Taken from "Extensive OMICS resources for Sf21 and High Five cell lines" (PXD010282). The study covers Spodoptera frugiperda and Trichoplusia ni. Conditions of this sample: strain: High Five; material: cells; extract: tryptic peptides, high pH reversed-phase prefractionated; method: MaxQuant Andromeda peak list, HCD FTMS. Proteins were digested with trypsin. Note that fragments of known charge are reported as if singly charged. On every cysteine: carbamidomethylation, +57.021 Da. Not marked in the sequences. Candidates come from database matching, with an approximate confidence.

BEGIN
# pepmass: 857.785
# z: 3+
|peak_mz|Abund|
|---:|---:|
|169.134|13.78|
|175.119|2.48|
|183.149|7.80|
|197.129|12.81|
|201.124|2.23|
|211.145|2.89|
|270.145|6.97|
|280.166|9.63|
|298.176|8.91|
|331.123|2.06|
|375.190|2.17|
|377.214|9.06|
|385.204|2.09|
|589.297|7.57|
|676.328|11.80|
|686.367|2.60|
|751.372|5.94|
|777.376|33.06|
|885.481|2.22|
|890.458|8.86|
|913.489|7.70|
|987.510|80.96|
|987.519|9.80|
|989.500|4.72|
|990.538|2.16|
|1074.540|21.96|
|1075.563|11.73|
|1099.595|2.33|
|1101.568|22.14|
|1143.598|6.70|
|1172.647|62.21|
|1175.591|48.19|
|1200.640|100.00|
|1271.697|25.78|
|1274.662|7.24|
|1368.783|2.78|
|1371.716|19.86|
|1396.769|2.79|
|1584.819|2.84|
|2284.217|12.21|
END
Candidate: SSLSGYRPPVGVPVTSPITSPDTTR (confidence 0.99)
Elemental formula: C112H183N31O38; Measured neutral mass: 2570.333 Da
Peak annotations: {"169.13": "internal PV-CO", "175.12": "y1", "183.15": "internal PI-CO", "197.13": "internal PV", "201.12": "internal SL", "211.15": "internal PI", "270.15": "b3-H2O", "280.17": "internal PVT-H2O", "298.18": "internal PVT", "375.19": "b4", "377.21": "y3", "589.30": "y5", "676.33": "y6", "686.37": "y13 2+", "751.37": "b7", "777.38": "y7", "890.46": "y8", "987.51": "y9", "1074.54": "y10", "1101.57": "b11", "1172.65": "a12", "1175.59": "y11", "1200.64": "b12", "1274.66": "y12", "1371.72": "y13", "1396.77": "b14", "1584.82": "b16", "2284.22": "y22"}